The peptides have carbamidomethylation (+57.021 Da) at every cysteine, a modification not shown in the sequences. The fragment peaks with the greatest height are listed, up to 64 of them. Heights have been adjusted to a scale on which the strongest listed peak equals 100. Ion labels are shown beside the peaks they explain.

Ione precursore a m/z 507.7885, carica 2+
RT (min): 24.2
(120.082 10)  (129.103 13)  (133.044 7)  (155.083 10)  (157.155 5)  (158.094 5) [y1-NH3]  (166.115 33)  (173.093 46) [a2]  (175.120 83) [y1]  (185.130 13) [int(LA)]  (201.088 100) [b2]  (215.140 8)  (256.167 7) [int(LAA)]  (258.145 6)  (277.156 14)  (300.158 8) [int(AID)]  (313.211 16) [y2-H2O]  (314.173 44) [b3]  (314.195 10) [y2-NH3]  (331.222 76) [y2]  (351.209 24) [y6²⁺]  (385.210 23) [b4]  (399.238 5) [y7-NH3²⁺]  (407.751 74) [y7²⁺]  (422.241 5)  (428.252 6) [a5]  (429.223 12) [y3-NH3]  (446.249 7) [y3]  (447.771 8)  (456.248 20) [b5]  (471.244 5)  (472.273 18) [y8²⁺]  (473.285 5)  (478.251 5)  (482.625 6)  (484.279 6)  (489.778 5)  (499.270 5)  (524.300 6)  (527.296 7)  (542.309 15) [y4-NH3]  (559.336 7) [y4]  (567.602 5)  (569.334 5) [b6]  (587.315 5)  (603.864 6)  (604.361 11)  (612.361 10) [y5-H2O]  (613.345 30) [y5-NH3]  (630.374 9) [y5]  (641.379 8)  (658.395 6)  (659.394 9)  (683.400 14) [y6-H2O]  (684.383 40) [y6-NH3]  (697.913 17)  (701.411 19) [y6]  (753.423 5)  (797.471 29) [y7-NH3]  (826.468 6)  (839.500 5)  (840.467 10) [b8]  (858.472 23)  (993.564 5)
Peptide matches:
- AELAAIDRR	0.99
Calculated monoisotopic mass: 1013.5618 Da
Cleavages seen: 8 of 8
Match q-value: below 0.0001
Protein match: AT-rich interactive domain-containing protein 4A isoform X2 (LOC113504862, A0A7E5WQX1)
Position in protein: 1738-1746
Protein's organism: Trichoplusia ni

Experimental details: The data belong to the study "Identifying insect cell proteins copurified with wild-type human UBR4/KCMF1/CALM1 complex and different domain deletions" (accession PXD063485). This sample is of Trichoplusia ni origin. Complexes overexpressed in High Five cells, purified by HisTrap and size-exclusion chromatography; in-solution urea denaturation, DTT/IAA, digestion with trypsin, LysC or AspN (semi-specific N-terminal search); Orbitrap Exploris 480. The proteins had been digested by trypsin. Mass spectrometer Orbitrap Exploris 480, fragmentation HCD.